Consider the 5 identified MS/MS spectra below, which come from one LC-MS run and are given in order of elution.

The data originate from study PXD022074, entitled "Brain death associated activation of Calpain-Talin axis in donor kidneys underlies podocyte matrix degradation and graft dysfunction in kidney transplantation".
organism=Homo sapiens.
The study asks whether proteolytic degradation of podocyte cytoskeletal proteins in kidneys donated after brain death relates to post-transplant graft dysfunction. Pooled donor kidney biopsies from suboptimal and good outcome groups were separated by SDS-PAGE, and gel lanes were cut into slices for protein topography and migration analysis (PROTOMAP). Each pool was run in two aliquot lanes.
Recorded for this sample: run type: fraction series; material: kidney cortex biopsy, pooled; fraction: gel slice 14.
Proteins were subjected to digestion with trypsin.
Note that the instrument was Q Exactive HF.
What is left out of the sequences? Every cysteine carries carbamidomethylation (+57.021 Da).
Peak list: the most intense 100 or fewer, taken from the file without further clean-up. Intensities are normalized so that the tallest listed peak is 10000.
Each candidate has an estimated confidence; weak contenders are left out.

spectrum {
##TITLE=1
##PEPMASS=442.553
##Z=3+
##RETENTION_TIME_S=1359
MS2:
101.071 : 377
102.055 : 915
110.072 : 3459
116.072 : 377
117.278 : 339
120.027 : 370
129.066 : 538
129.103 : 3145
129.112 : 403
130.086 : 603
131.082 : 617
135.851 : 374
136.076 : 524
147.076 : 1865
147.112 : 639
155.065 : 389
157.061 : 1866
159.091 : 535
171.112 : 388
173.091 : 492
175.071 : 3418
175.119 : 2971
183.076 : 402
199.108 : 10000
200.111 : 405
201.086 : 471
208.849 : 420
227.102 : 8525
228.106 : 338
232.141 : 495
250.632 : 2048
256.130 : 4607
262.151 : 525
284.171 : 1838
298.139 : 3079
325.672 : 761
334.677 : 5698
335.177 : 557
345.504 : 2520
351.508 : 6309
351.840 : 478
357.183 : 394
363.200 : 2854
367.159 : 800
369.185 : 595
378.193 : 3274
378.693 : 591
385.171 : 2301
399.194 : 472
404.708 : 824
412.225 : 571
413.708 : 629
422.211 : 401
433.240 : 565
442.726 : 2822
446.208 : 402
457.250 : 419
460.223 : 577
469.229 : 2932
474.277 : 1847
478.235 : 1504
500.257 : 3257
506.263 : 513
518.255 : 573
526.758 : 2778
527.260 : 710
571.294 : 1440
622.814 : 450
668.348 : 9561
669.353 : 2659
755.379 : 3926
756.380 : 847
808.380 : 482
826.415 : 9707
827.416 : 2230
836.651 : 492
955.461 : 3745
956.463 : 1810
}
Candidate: TPDGREVNFYK, probability 85%
Protein match: Cone cGMP-specific 3',5'-cyclic phosphodiesterase subunit alpha' (PDE6C, P51160)
Fragment annotation:
ion	m/z
y1	147.112
y3	457.250
y4	571.294
b2	199.108
b7	755.379
b7++	378.193
y1-H2O	129.103
y1-NH3	130.086
b7-H2O++	369.185
a2	171.112
Imm-E	102.055
Imm-Y	136.076
b2 iso1	200.111
b7++ iso1	378.693
b7 iso1	756.380

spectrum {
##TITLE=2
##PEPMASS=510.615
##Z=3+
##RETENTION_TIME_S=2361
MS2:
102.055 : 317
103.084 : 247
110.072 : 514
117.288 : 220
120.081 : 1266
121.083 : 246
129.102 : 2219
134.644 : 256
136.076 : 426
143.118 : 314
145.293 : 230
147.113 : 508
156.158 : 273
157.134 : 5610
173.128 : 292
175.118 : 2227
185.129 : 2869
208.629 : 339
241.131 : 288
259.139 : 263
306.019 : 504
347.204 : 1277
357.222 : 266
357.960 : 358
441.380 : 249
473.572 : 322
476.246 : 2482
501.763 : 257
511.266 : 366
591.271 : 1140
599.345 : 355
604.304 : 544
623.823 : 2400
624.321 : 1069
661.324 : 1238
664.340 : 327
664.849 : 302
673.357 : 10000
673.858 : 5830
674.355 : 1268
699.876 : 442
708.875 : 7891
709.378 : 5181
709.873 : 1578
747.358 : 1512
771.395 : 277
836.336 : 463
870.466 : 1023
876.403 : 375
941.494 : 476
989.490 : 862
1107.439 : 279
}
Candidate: LAVTRLEGVDEATR, probability 99%
Protein match: NADPH:adrenodoxin oxidoreductase, mitochondrial (FDXR, P22570)
Fragment annotation:
ion	m/z
y1	175.118
y3	347.204
y4	476.246
y5	591.271
y7	747.358
y8	876.403
y9	989.490
y11++	623.823
y12++	673.357
y13++	708.875
b2	185.129
y2-NH3	259.139
y13-H2O++	699.876
a2	157.134
internal-VTR	357.222
Imm-E	102.055
y11++ iso1	624.321
y12++ iso1	673.858
y12++ iso2	674.355
y13++ iso1	709.378

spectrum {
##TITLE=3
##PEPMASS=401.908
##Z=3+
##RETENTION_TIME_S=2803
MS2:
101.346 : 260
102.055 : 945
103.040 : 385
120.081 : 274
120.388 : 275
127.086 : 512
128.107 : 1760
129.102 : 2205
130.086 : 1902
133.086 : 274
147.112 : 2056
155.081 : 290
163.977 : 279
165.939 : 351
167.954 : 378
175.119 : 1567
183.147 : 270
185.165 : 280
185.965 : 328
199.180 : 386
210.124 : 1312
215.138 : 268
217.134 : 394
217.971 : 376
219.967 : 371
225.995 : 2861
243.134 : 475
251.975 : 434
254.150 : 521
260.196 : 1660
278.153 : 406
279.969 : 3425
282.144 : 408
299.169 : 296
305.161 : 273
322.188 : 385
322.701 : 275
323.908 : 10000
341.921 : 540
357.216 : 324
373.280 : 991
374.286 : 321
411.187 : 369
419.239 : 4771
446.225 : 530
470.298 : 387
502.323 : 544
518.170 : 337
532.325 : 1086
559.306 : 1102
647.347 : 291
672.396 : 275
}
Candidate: TTKDIILPFR, probability 99%
Protein match: AP-2 complex subunit mu (AP2M1, Q96CW1)
Fragment annotation:
ion	m/z
y1	175.119
y2	322.188
y3	419.239
y3++	210.124
y4	532.325
b4	446.225
b5	559.306
b6	672.396
y2-NH3	305.161
internal-KDI	357.216
internal-KDII	470.298
Imm-F	120.081

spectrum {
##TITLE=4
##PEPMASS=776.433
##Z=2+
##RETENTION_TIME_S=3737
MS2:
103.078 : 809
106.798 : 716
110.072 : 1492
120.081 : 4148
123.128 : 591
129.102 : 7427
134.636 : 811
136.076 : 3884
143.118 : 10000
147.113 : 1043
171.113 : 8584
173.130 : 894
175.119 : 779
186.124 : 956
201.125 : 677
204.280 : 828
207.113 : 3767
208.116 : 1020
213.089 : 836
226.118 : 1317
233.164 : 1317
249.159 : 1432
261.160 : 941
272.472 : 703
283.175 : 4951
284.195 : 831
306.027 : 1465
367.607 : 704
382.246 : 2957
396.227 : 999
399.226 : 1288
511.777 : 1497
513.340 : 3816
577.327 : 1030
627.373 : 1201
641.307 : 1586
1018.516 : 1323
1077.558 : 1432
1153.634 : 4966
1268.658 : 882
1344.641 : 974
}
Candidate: AVLDPQGLMNPGKVL, probability 90%
Protein match: Probable D-lactate dehydrogenase, mitochondrial (LDHD, Q86WU2)
Fragment annotation:
ion	m/z
y5	513.340
y6	627.373
y11	1153.634
y11++	577.327
y12	1268.658
b2	171.113
b3	284.195
b4	399.226
a2	143.118
internal-PGK	283.175
internal-PGKV	382.246
internal-PQGLMN	641.307

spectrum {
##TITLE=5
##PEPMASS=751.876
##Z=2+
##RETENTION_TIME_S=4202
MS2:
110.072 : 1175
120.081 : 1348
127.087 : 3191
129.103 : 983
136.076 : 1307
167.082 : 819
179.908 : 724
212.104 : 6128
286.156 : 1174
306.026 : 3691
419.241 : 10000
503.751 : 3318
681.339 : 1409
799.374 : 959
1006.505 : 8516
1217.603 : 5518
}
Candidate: VWPNPEVFDPFR, probability 90%
Protein match: Cytochrome P450 4A11 (CYP4A11, Q02928)
Fragment annotation:
ion	m/z
y3	419.241
y5	681.339
y8	1006.505
y8++	503.751
y10	1217.603
b2	286.156
internal-PN	212.104
Imm-F	120.081